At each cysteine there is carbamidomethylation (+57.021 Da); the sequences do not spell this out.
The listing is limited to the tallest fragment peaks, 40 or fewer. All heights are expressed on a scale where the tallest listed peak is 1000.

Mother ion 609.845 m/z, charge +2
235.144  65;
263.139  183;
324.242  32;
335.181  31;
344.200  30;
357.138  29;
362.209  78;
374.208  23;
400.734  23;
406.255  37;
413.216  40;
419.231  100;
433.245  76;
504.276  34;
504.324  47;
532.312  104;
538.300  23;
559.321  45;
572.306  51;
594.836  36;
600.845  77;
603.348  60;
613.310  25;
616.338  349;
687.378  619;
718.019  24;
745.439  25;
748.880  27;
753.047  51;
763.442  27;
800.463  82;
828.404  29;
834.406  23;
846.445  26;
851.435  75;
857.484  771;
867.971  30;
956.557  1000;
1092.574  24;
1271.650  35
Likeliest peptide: YVVGLAGNAVQK
Confidence in the match: confident, 99%
Modified residues: none | Formula: C55H91N15O16 | Share of listed intensity explained: 81% | Bonds covered: 6 of 11 | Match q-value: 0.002 | Peptide ends: one end was not made by the enzyme
Annotation: 559.32 = y5, 616.34 = y6, 687.38 = y7, 800.46 = y8, 400.73 = y8^2, 857.48 = y9, 956.56 = y10, 263.14 = b2, 362.21 = b3, 419.23 = b4, 532.31 = b5, 603.35 = b6, 344.20 = b3-18, 235.14 = a2, 600.85 = precursor-18^2, 413.22 = internal-NAVQ

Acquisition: Material from Mus musculus was analysed. Sample details: material: kidney. Proteins were proteolysed with trypsin. Mass spectrometer: timsTOF Pro. The software merged each recognised isotope cluster into one peak at charge 1.